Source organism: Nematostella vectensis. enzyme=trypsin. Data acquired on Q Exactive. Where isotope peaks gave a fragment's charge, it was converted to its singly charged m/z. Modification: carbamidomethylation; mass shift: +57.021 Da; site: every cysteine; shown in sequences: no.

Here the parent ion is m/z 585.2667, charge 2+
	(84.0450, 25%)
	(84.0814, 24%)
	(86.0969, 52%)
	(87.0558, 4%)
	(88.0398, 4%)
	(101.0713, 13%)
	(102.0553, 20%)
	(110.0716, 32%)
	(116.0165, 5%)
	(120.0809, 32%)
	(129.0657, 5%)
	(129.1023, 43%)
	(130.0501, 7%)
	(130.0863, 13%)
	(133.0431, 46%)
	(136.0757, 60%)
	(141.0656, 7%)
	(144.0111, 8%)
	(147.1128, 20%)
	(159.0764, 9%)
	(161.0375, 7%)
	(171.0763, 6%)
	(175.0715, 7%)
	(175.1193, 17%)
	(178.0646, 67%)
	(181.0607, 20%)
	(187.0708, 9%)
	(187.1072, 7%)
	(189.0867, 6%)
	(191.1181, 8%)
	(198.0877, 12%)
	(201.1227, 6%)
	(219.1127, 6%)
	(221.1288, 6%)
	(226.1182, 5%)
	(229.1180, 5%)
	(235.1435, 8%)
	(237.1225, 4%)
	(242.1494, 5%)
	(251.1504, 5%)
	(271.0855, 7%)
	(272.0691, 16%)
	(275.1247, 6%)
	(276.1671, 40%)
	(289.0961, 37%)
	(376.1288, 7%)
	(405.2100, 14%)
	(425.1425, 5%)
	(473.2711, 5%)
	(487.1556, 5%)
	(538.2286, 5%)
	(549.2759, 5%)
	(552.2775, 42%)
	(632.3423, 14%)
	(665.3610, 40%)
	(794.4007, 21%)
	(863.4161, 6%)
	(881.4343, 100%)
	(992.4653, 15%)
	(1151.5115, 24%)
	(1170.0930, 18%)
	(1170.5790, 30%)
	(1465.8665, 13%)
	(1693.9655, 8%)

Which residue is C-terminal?
Arginine, written R.

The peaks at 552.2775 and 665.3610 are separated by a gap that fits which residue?
Gap: 113.0835 | Match: leucine or isoleucine (L/I) | Residue mass: 113.0841

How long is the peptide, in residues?
It has 9 residues.

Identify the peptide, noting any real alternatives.
CQSELFETR
Confidence in the match: 99%

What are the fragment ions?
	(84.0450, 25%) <immonium E-H2O>
	(84.0814, 24%) <?>
	(86.0969, 52%) <immonium L/I>
	(87.0558, 4%) <?>
	(88.0398, 4%) <?>
	(101.0713, 13%) <immonium Q>
	(102.0553, 20%) <immonium E>
	(110.0716, 32%) <?>
	(116.0165, 5%) <?>
	(120.0809, 32%) <immonium F>
	(129.0657, 5%) <?>
	(129.1023, 43%) <?>
	(130.0501, 7%) <?>
	(130.0863, 13%) <?>
	(133.0431, 46%) <a1>
	(136.0757, 60%) <?>
	(141.0656, 7%) <?>
	(144.0111, 8%) <?>
	(147.1128, 20%) <?>
	(159.0764, 9%) <?>
	(161.0375, 7%) <?>
	(171.0763, 6%) <?>
	(175.0715, 7%) <?>
	(175.1193, 17%) <y1>
	(178.0646, 67%) <?>
	(181.0607, 20%) <?>
	(187.0708, 9%) <?>
	(187.1072, 7%) <?>
	(189.0867, 6%) <?>
	(191.1181, 8%) <?>
	(198.0877, 12%) <?>
	(201.1227, 6%) <?>
	(219.1127, 6%) <?>
	(221.1288, 6%) <?>
	(226.1182, 5%) <?>
	(229.1180, 5%) <?>
	(235.1435, 8%) <?>
	(237.1225, 4%) <?>
	(242.1494, 5%) <?>
	(251.1504, 5%) <?>
	(271.0855, 7%) <b2-H2O>
	(272.0691, 16%) <b2-NH3>
	(275.1247, 6%) <?>
	(276.1671, 40%) <y2>
	(289.0961, 37%) <b2>
	(376.1288, 7%) <b3>
	(405.2100, 14%) <y3>
	(425.1425, 5%) <?>
	(473.2711, 5%) <?>
	(487.1556, 5%) <b4-H2O>
	(538.2286, 5%) <?>
	(549.2759, 5%) <?>
	(552.2775, 42%) <y4>
	(632.3423, 14%) <?>
	(665.3610, 40%) <y5>
	(794.4007, 21%) <y6>
	(863.4161, 6%) <y7-H2O>
	(881.4343, 100%) <y7>
	(992.4653, 15%) <y8-NH3>
	(1151.5115, 24%) <?>
	(1170.0930, 18%) <?>
	(1170.5790, 30%) <?>
	(1465.8665, 13%) <?>
	(1693.9655, 8%) <?>

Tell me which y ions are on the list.
y1, y2, y3, y4, y5, y6 and y7.

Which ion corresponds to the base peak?
The peak at m/z 881.4343 comes from y7, that is, the last 7 residues (SELFETR), charge 1+.